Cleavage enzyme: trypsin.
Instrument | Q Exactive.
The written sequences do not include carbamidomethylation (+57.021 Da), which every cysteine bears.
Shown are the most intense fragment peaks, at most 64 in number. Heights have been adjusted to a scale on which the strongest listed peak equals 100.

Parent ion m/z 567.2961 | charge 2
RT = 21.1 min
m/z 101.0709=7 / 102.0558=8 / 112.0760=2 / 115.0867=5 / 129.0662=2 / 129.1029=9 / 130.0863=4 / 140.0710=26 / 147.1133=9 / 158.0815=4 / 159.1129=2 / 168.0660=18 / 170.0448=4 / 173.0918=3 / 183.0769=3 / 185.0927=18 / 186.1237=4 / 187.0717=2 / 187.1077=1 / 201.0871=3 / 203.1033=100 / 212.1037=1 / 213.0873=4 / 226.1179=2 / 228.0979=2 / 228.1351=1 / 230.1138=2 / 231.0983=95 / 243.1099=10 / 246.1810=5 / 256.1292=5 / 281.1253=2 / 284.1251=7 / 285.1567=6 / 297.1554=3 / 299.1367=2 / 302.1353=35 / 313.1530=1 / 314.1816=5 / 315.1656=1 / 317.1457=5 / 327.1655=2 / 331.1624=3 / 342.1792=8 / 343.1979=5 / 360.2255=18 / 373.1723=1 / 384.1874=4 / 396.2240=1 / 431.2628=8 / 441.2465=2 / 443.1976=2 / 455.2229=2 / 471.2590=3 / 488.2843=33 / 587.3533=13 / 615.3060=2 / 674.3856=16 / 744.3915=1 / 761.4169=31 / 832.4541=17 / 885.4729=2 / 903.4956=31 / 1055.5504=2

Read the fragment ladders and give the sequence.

The precursor is at m/z 567.2961, its charge is 2+, and its neutral mass is 1132.578 Da.

Start at 19.018 (water plus a proton) and follow the y series from the C-terminus:
y1 147.1133: +128.0955 = K
y2 246.1810: +99.0677 = V
y3 360.2255: +114.0445 = N
y4 431.2628: +71.0373 = A
y5 488.2843: +57.0215 = G
y6 587.3533: +99.0690 = V
y7 674.3856: +87.0323 = S
y8 761.4169: +87.0313 = S
y9 832.4541: +71.0372 = A
y10 903.4956: +71.0415 = A
Step from the last y ion to MH+: 230.09 = a gap, perhaps E + T, or M + V

b series (read from the N-terminus; start 1.007, a proton):
b2 231.0983: +230.0910 = a gap, perhaps E + T, or M + V
b3 302.1353: +71.0370 = A
b4 373.1723: +71.0370 = A

Combined: (230.0910 Da)AASSVGANVK. These steps give only the mass of each gap.

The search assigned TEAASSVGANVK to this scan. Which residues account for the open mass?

TE accounts for the 230.0910 gap (calc. 230.090).
Peptide mass: 1132.572 Da (calculated).

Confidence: very strong, 99%
Fragment assignments:
int. GA-CO: 101.0709
imm E: 102.0558
int. GA: 129.0662
y1-H2O: 129.1029
y1-NH3: 130.0863
y1: 147.1133
int. SV-CO: 159.1129
int. EA-CO: 173.0918
int. EA-H2O: 183.0769
int. SV: 187.1077
int. EA: 201.0871
a2: 203.1033
int. AAS-H2O: 212.1037
b2-H2O: 213.0873
int. VGA: 228.1351
int. AAS: 230.1138
b2: 231.0983
int. GAN: 243.1099
y2: 246.1810
b3-H2O: 284.1251
int. ANV: 285.1567
b3: 302.1353
int. SVGA: 315.1656
int. AASS: 317.1457
int. SSVG: 331.1624
int. VGAN: 342.1792
y3-NH3: 343.1979
y3: 360.2255
b4: 373.1723
y4: 431.2628
y5-NH3: 471.2590
y5: 488.2843
y6: 587.3533
y7: 674.3856
y8-NH3: 744.3915
y8: 761.4169
y9: 832.4541
y10: 903.4956